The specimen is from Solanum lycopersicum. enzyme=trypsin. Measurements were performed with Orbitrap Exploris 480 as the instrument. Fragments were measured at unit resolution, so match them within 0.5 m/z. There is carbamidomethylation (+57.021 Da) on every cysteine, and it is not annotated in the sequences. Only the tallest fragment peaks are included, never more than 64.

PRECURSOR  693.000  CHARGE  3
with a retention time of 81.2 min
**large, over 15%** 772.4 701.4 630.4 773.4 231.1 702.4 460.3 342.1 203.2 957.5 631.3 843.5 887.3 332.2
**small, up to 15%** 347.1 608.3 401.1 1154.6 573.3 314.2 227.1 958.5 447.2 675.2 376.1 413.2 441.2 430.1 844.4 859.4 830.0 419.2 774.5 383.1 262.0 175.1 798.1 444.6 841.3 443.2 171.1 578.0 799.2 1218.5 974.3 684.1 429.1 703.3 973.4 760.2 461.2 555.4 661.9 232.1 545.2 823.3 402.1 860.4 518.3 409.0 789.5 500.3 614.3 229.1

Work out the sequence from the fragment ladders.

The precursor appears at m/z 693.000 with charge 3+; its neutral mass is 2075.978 Da.

With water plus a proton (19.018) as the starting point, the y ladder from the C-terminus reads:
y1 175.1: +156.1 = R
y3 347.1: +172.0 = tentatively A + T, or D + G, order unknown
y4 460.3: +113.2 = L/I
y5 573.3: +113.0 = L/I
y6 630.4: +57.1 = G
y7 701.4: +71.0 = A
y8 772.4: +71.0 = A
y9 843.5: +71.1 = A
y10 957.5: +114.0 = N
y 1218.5: +261.0 = tentatively C(+57.02) + T, or F + N, or M(+15.99) + N, order unknown
Difference between MH+ and the last y ion: 858.5 = an unassigned stretch

b series, read from the N-terminus, beginning at a proton (1.007):
b2 231.1: +230.1 = tentatively D + D, or E + T, or M + V, order unknown
b3 332.2: +101.1 = T
b4 419.2: +87.0 = S
b 760.2: +341.0 = an unassigned stretch
b 859.4: +99.2 = V
b 973.4: +114.0 = a gap consistent with N, or G + G

The complement of y 957.5 lies 147.1 from b 973.4: a gap consistent with F, or M(+15.99)

Partial sequence: {230.1}TS{341.0}V{114.0}{147.1}NAAAGLL{172.0}R. Read L as L or I.

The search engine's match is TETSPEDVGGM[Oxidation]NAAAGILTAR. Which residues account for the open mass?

230.1 Da is TE, whose residues add up to 230.090.
341.0 Da is PED, whose residues add up to 341.122.
114.0 Da is GG, whose residues add up to 114.043.
147.1 Da is M[Oxidation], whose residues add up to 147.035.
172.0 Da is TA, whose residues add up to 172.085.
The peptide's calculated mass is 2075.979 Da.

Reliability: very high
Fragment ions:
175.1,y(1)
203.2,a(2)
229.1,y(2)-NH3
231.1,b(2)
332.2,b(3)
347.1,y(3)
401.1,b(4)-H2O
419.2,b(4)
443.2,y(4)-NH3
460.3,y(4)
461.2,y(4) iso1
555.4,y(5)-H2O
573.3,y(5)
630.4,y(6)
631.3,y(6) iso1
701.4,y(7)
702.4,y(7) iso1
760.2,b(7)
772.4,y(8)
773.4,y(8) iso1
830.0,y(17)++
841.3,b(8)-H2O
843.5,y(9)
844.4,y(9) iso1
859.4,b(8)
860.4,b(8) iso1
957.5,y(10)
958.5,y(10) iso1
973.4,b(10)
1218.5,y(13)